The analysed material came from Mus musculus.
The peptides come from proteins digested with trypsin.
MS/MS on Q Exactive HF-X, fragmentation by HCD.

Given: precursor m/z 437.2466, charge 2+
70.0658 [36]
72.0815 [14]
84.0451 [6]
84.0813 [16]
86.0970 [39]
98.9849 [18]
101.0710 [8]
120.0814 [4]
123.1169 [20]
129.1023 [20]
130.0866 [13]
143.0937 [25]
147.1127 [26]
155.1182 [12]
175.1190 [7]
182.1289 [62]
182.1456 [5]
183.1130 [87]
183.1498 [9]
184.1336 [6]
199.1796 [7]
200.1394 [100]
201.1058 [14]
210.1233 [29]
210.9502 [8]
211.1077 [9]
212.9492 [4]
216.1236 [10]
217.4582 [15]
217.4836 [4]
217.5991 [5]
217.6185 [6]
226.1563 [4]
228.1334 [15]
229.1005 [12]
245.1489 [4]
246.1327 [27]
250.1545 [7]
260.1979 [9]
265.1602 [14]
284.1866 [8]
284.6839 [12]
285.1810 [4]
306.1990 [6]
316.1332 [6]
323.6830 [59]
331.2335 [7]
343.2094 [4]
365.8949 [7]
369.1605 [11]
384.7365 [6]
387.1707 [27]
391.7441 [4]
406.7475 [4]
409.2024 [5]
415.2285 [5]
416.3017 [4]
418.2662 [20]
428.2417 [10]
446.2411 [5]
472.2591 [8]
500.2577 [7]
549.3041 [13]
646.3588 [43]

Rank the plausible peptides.
QVPMSALK - 0.99

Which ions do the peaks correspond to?
y1: 147.1127
y2: 260.1979
y3: 331.2335
y4: 418.2662
y5: 549.3041
y6: 646.3588
y6^2: 323.6830
b2: 228.1334
y1-18: 129.1023
y1-17: 130.0866
b2-18: 210.1233
b2-17: 211.1077
a1: 101.0710
a2: 200.1394
prec-18^2: 428.2417
int PM-28: 201.1058
int PM: 229.1005
int PMS: 316.1332
int PMSA: 387.1707
immonium P: 70.0658
immonium V: 72.0815
immonium Q-17: 84.0451
immonium K-17: 84.0813
immonium L/I: 86.0970

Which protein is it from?
FMR1-interacting protein NUFIP2 (Nufip2, Q5F2E7), residues 399 to 406.

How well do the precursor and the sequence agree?
m/z (calc) = 437.2468; error = -0.4 ppm.